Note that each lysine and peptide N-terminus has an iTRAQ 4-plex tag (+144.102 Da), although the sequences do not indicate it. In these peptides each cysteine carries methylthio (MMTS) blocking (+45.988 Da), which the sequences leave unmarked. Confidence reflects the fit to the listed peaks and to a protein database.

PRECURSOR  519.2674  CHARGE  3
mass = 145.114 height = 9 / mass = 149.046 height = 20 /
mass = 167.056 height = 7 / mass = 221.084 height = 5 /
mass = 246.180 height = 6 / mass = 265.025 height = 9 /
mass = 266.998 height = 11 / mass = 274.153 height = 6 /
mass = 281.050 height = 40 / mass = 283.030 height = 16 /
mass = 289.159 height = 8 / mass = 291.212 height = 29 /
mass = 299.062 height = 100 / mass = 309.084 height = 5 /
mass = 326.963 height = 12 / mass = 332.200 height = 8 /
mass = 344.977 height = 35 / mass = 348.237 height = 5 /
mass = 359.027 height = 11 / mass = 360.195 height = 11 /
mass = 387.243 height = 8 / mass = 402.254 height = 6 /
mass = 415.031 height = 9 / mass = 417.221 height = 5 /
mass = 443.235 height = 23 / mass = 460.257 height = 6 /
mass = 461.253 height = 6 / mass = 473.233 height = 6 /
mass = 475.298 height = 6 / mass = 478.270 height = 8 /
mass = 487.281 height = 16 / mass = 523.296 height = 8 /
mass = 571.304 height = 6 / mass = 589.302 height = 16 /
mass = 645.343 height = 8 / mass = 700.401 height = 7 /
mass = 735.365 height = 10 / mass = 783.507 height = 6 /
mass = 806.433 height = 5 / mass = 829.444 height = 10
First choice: GSATQPAM(ox)EMTK
Estimated probability: 85%
Other contenders: GSATQPAMEM(ox)TK, 5%
The fragments leave the site open.
Chemical formula: C58[13C]6H110N16[15N]2O22S2; Calculated monoisotopic mass: 1554.7625 Da; Mass error: +11.4 ppm; Explained intensity: 19%; Bond coverage: 5 of 11; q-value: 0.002; Species: Acidithiobacillus ferrooxidans
Peak labels for the leading candidate:
291.212 y1+
443.235 b4-H2O+
589.302 b5+
360.195 b3+
289.159 b2+
332.200 a3+
523.296 y3+

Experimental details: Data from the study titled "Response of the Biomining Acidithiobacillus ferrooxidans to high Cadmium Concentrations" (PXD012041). The sample material stems from Acidithiobacillus ferrooxidans ATCC 53993. Recorded for this sample: strain: ATCC 53993; material: cells; itraq mix: control (114), adapted to 100 mM CdSO4 (115), 60 min shock in 75 mM CdSO4 (116). Proteolysis was carried out with trypsin. The data come from TripleTOF 5600.